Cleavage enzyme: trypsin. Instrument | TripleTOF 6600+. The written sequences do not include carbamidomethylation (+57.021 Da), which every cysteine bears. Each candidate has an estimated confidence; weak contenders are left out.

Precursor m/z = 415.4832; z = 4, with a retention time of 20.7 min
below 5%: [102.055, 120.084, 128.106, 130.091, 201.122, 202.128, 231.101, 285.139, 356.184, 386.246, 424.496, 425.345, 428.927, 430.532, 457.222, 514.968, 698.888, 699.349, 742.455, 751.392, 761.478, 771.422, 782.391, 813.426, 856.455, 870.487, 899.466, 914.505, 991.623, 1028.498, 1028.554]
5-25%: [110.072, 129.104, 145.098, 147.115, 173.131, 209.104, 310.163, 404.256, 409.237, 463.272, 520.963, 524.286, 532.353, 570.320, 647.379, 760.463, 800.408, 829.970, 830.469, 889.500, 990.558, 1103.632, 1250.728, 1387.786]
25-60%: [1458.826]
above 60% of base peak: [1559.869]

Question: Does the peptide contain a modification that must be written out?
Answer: Negative.

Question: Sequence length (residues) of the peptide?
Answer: It has 15 residues.

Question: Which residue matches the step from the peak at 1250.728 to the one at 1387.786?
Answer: The gap comes to 137.058. The residue that fits is histidine (H), residue mass 137.059.

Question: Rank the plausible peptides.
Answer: VTAHFITELDKGLSK (confidence 0.99)

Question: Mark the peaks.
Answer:
- E immonium, 102.055
- H immonium, 110.072
- F immonium, 120.084
- y1-H2O, 129.104
- y1, 147.115
- a2, 173.131
- b2, 201.122
- int AH, 209.104
- int TE, 231.101
- int HF, 285.139
- y4-H2O, 386.246
- y4, 404.256
- int TAHF, 457.222
- y5, 532.353
- y6, 647.379
- y7-H2O, 742.455
- y7, 760.463
- y14-H2O++, 771.422
- parent++, 829.970
- parent++ M+1, 830.469
- y8, 889.500
- b8, 899.466
- y9, 990.558
- y10, 1103.632
- y11, 1250.728
- y12, 1387.786
- y13, 1458.826
- y14, 1559.869

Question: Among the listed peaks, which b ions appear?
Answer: b2 and b8.